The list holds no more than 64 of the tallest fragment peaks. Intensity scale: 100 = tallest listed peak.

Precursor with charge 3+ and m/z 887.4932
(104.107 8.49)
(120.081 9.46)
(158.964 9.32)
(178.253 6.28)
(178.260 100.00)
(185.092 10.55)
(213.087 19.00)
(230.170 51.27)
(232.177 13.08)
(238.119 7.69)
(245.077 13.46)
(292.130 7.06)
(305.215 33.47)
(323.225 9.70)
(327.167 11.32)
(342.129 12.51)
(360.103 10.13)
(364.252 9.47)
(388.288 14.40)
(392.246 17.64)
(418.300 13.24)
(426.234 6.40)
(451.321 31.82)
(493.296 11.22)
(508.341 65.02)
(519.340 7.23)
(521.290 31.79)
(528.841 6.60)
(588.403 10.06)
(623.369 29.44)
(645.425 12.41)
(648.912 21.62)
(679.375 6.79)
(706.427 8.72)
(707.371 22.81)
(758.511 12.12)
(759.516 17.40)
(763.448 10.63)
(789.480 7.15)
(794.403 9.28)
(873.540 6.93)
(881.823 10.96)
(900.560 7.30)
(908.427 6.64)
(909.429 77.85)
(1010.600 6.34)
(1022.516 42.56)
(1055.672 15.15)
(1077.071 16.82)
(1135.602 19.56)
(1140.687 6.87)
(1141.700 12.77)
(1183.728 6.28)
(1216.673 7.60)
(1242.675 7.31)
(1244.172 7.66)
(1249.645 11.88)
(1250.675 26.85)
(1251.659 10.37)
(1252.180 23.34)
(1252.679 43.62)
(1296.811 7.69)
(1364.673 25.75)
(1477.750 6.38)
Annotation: 451.32 [y1]; 508.34 [y2]; 623.37 [y3]; 1055.67 [y4]; 1183.73 [y5]; 1296.81 [y6]; 648.91 [y6^2]; 706.43 [y7^2]; 763.45 [y8^2]; 392.25 [b1]; 521.29 [b2]; 707.37 [b3]; 794.40 [b4]; 909.43 [b5]; 1022.52 [b6]; 1135.60 [b7]; 1249.65 [b8]; 1364.67 [b9]; 1477.75 [b10]; 1077.07 [b13^2]; 519.34 [y4-H2O^2]; 364.25 [a1]; 493.30 [a2]; 679.38 [a3]; 881.82 [p-NH3^3]; 789.48 [int(DLQK[TMTpro])]; 305.22 [cleaved tag]
Match: [TMTpro]-SEWSDLLNDLQK[TMTpro]DGK[TMTpro], 99%
Elemental formula: C99[13C]21H193N23[15N]6O37 | Share of listed intensity explained: 50% | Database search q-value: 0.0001 | Protein match: ATP-dependent 6-phosphofructokinase, muscle type (Pfkm, P47857) | Species: Mus musculus | Observed mass: 2659.458 Da | Order taken from the database: none

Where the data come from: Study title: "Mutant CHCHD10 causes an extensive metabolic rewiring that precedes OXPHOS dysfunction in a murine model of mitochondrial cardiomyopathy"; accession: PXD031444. In terms of species, the sample is from Mus musculus. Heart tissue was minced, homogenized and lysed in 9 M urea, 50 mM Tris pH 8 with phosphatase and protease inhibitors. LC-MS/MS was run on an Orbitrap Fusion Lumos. Sample details: material: heart. Peptides were produced with trypsin as the protease. Recorded with HCD fragmentation (instrument: Orbitrap Fusion Lumos).